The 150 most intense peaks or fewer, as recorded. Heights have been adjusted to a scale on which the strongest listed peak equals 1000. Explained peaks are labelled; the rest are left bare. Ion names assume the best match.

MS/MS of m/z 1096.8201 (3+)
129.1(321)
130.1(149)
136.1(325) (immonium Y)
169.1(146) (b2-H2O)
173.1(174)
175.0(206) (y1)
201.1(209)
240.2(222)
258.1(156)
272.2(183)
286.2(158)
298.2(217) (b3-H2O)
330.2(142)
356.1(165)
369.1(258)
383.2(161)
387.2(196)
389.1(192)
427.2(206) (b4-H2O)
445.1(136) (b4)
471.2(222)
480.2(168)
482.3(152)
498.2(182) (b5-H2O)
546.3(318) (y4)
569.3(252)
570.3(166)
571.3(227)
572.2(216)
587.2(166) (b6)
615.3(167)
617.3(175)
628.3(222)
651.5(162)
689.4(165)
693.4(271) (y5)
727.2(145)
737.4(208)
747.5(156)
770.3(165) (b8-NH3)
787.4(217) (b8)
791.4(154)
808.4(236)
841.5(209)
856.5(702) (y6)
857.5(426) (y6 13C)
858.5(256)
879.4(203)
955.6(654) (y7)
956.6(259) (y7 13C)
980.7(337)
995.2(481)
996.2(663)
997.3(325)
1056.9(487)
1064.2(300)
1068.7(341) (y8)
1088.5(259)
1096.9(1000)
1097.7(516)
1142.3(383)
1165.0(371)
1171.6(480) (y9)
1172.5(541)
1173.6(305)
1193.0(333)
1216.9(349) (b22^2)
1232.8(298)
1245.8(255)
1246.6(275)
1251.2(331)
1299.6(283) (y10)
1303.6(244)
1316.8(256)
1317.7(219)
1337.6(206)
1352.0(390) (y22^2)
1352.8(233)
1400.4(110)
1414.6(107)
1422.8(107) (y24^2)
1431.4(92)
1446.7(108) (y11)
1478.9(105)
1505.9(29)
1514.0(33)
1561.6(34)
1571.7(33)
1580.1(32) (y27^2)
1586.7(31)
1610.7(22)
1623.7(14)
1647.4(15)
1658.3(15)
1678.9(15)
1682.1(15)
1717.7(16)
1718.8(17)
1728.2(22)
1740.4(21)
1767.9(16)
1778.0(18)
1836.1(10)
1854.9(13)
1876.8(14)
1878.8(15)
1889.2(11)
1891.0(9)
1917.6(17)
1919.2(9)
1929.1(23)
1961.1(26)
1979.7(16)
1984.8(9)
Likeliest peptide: EGEEAAAEAEEKQPEEDFQCIVYFWQGR
Estimated probability: 0.99
Theoretical neutral mass: 3287.4353 Da
Explained intensity: 29%
Bonds covered: 13 of 27
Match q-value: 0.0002
Organism: Mus musculus

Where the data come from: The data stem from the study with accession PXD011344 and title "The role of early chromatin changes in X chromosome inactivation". The sample is from Mus musculus. Experimental condition: strain: TX1072 female embryonic stem cell line or derived clone; material: embryonic stem cell nuclear extract; extract: anti-FLAG immunoprecipitation, on-bead digest. Protease: trypsin. MS instrument: Orbitrap Fusion | fragmentation: HCD. Fragment tolerance: 0.5 m/z.